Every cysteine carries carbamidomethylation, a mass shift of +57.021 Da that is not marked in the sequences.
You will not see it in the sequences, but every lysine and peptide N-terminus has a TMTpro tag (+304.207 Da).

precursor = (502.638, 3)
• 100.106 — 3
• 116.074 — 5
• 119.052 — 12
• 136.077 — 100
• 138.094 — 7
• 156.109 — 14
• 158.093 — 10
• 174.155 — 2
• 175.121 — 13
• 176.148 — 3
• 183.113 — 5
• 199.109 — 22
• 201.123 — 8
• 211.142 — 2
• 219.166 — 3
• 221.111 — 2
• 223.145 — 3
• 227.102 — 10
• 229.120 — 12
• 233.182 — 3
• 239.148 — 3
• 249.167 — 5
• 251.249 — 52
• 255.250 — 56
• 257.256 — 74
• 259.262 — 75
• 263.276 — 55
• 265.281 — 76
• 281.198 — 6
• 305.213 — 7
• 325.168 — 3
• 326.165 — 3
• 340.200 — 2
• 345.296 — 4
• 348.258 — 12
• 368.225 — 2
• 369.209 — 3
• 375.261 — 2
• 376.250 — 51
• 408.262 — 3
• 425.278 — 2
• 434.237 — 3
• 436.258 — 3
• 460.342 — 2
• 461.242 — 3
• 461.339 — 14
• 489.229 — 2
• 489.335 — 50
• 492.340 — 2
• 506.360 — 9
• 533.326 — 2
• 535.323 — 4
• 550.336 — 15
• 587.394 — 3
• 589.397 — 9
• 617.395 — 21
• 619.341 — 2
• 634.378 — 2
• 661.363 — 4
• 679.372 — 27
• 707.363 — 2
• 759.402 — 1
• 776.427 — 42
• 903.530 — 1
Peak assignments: 175.121 y1, 550.336 y4, 679.372 y5, 776.427 y6, 376.250 b1, 489.335 b2, 617.395 b3, 158.093 y1-NH3, 434.237 y3-NH3, 661.363 y5-H2O, 759.402 y6-NH3, 436.258 y7-H2O 2+, 348.258 a1, 461.339 a2, 589.397 a3, 136.077 Imm-Y, 305.213 cleaved tag
Hits: {"ALQIPEVYLR": 0.99}
PTMs: only the fixed ones
Share of listed intensity explained: 40%
Bond coverage: 7 of 9
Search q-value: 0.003
Observed mass: 1504.892 Da
Order not shown by the fragments: V7-L9

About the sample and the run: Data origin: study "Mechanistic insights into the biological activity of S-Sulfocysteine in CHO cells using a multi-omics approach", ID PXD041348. Material from Cricetulus griseus was analysed. Protease used: trypsin. MS instrument: timsTOF Pro.